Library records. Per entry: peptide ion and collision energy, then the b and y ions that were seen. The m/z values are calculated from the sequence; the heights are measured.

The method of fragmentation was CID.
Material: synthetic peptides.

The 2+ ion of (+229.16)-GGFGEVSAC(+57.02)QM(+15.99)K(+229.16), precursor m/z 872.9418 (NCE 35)
- 287.192	5.00 <b1>
- 344.213	16.00 <b2>
- 376.276	49.00 <y1>
- 491.282	24.00 <b3>
- 523.311	13.00 <y2>
- 534.773	2.00 <y7++>
- 548.303	14.00 <b4>
- 599.294	36.01 <y8++>
- 651.370	16.00 <y3>
- 677.346	100.00 <b5>
- 701.339	4.00 <y10++>
- 729.850	2.00 <y11++>
- 776.414	93.99 <b6>
- 811.400	42.99 <y4>
- 882.438	11.00 <y5>
- 934.483	26.00 <b8>
- 969.469	49.00 <y6>
- 1068.538	41.99 <y7>
- 1094.514	21.00 <b9>
- 1197.581	5.00 <y8>
- 1222.572	25.00 <b10>
- 1254.602	21.00 <y9>
- 1369.608	18.01 <b11>
- 1401.670	7.00 <y10>
- 1458.692	5.00 <y11>

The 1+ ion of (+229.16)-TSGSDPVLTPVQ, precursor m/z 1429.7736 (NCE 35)
- 562.303	3.00 <b4>
- 677.330	100.00 <b5>
- 753.451	7.00 <y7>
- 774.383	2.00 <b6>
- 873.452	22.00 <b7>
- 986.536	37.99 <b8>
- 1087.583	71.00 <b9>
- 1099.563	1.00 <y11>
- 1184.636	2.00 <b10>
- 1283.704	35.01 <b11>

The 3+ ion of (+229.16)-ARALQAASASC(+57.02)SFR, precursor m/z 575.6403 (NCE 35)
- 175.119	10.00 <y1>
- 229.158	13.00 <b2++>
- 264.676	5.00 <b3++>
- 285.129	3.00 <y4++>
- 301.207	6.00 <b1>
- 321.218	15.00 <b4++>
- 322.187	8.00 <y2>
- 328.645	3.00 <y5++>
- 364.163	1.00 <y6++>
- 385.248	52.00 <b5++>
- 407.679	8.00 <y7++>
- 409.219	15.00 <y3>
- 420.766	54.00 <b6++>
- 443.198	10.00 <y8++>
- 456.285	60.01 <b7++>
- 457.308	8.00 <b2>
- 499.801	41.99 <b8++>
- 528.346	3.00 <b3>
- 535.319	64.99 <b9++>
- 569.250	37.01 <y4>
- 578.835	15.00 <b10++>
- 599.288	3.00 <y11++>
- 634.806	4.00 <y12++>
- 641.430	12.00 <b4>
- 656.282	81.98 <y5>
- 658.851	34.01 <b11++>
- 702.367	74.02 <b12++>
- 712.857	4.00 <y13++>
- 727.319	48.00 <y6>
- 769.488	14.00 <b5>
- 775.901	22.00 <b13++>
- 814.351	100.00 <y7>
- 840.525	10.00 <b6>
- 885.388	50.98 <y8>
- 911.562	9.00 <b7>
- 956.425	33.01 <y9>
- 998.594	4.00 <b8>
- 1069.632	5.00 <b9>
- 1084.484	6.00 <y10>
- 1156.664	3.00 <b10>
- 1197.568	4.00 <y11>
- 1268.605	3.00 <y12>
- 1403.726	1.00 <b12>

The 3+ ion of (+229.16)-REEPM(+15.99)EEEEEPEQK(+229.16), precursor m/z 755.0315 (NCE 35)
- 322.682	6.90 <b3++>
- 365.718	17.24 <y4++>
- 376.276	13.79 <y1>
- 386.271	3.45 <b1>
- 504.334	24.13 <y2>
- 509.247	6.90 <b6++>
- 515.314	3.45 <b2>
- 573.769	6.90 <b7++>
- 633.377	10.35 <y3>
- 638.290	13.79 <b8++>
- 644.357	13.79 <b3>
- 702.811	34.47 <b9++>
- 730.430	100.00 <y4>
- 767.332	37.94 <b10++>
- 810.369	6.90 <y11++>
- 815.859	6.90 <b11++>
- 859.472	13.79 <y5>
- 880.380	10.35 <b12++>
- 944.409	6.90 <b13++>
- 988.515	10.35 <y6>
- 1117.557	6.90 <y7>
- 1533.658	6.90 <b10>

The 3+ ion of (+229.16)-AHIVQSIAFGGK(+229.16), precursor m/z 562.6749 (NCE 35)
- 319.197	2.00 <y4++>
- 354.716	1.00 <y5++>
- 376.276	5.00 <y1>
- 389.742	5.00 <b5++>
- 433.297	31.01 <y2>
- 489.800	11.00 <b7++>
- 490.319	48.00 <y3>
- 518.803	2.00 <y8++>
- 525.319	100.00 <b8++>
- 551.350	1.00 <b3>
- 598.853	37.99 <b9++>
- 627.364	34.01 <b10++>
- 637.387	29.00 <y4>
- 650.419	2.00 <b4>
- 655.875	7.00 <b11++>
- 708.424	23.00 <y5>
- 908.540	1.00 <y7>

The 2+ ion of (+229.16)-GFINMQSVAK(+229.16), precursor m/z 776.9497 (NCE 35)
- 287.192	16.00 <b1>
- 376.276	58.01 <y1>
- 434.260	64.01 <b2>
- 446.760	6.00 <y6++>
- 447.313	71.00 <y2>
- 546.381	32.01 <y3>
- 547.344	54.00 <b3>
- 560.323	1.00 <y8++>
- 633.413	74.02 <y4>
- 661.387	74.02 <b4>
- 761.472	49.00 <y5>
- 792.428	33.01 <b5>
- 892.512	58.01 <y6>
- 920.486	64.01 <b6>
- 1006.555	100.00 <y7>
- 1007.518	66.99 <b7>
- 1106.587	46.00 <b8>
- 1119.639	47.00 <y8>
- 1177.624	56.01 <b9>
- 1266.708	16.00 <y9>

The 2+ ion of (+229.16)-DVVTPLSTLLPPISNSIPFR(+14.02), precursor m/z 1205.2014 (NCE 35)
- 345.197	2.00 <b1>
- 433.256	3.00 <y3>
- 444.266	8.00 <b2>
- 543.334	17.00 <b3>
- 571.322	2.00 <y10++>
- 627.864	2.00 <y11++>
- 644.382	28.00 <b4>
- 741.434	1.00 <b5>
- 747.415	2.00 <y6>
- 834.447	4.00 <y7>
- 854.518	7.00 <b6>
- 883.514	3.00 <y16++>
- 941.551	8.00 <b7>
- 1033.106	4.00 <y19++>
- 1042.598	8.00 <b8>
- 1044.584	6.00 <y9>
- 1141.636	100.00 <y10>
- 1155.682	26.00 <b9>
- 1254.720	16.00 <y11>
- 1268.766	37.99 <b10>
- 1365.819	1.00 <b11>
- 1367.805	7.00 <y12>
- 1462.872	2.00 <b12>
- 1468.852	6.00 <y13>
- 1555.884	3.00 <y14>
- 1575.956	4.00 <b13>
- 1662.988	2.00 <b14>
- 1766.021	21.00 <y16>
- 1777.031	2.00 <b15>
- 1864.063	2.00 <b16>
- 1867.069	8.00 <y17>
- 1977.147	4.00 <b17>